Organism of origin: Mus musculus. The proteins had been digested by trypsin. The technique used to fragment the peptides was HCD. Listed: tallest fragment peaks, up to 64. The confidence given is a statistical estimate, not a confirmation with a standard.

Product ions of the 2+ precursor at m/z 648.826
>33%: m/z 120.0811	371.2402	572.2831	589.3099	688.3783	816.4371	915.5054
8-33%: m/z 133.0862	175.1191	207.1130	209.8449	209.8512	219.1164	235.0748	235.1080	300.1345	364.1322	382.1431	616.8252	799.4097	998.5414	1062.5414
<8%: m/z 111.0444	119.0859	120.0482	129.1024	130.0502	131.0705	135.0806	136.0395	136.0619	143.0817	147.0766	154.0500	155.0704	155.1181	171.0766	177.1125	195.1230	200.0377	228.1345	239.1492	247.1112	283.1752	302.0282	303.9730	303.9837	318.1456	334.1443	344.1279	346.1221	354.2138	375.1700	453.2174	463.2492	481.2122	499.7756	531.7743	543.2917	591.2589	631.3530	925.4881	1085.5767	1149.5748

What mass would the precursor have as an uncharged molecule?
In daltons, 1295.637, from (m/z − 1.00728) × 2.

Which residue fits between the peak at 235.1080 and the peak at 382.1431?
Peak-to-peak difference 147.0351; matches methionine (M) with oxidation, residue mass 147.0354.

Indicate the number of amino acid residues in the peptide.
A total of 10 residues.

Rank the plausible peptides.
1. FSM(+15.99)VQVW(+31.99)PVR [high, 90%]

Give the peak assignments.
y1 (175.1191), y3 (371.2402), y4 (589.3099), y5 (688.3783), y6 (816.4371), y7 (915.5054), y8 (1062.5414), y8 2+ (531.7743), y9 (1149.5748), b2 (235.1080), b3 (382.1431), b4 (481.2122), y3-NH3 (354.2138), y4-NH3 (572.2831), y6-NH3 (799.4097), y8-CH4SO (998.5414), y8-CH4SO 2+ (499.7756), y9-CH4SO (1085.5767), b3-CH4SO (318.1456), b3-H2O (364.1322), b5-H2O (591.2589), a2 (207.1130), a4 (453.2174), precursor-CH4SO 2+ (616.8252), int. M(+15.99)V-CO (219.1164), int. VQ (228.1345), int. SM(+15.99) (235.0748), int. M(+15.99)V (247.1112), int. SM(+15.99)V (334.1443), int. M(+15.99)VQ (375.1700), Imm-F (120.0811)

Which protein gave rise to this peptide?
V-type proton ATPase catalytic subunit A (Atp6v1a, P50516), residues 203 to 212.

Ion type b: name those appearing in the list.
b2, b3 and b4.

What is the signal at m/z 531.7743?
The peak at m/z 531.7743 is the ion y8 2+, which here means the last 8 residues (MVQVWPVR), charge 2+.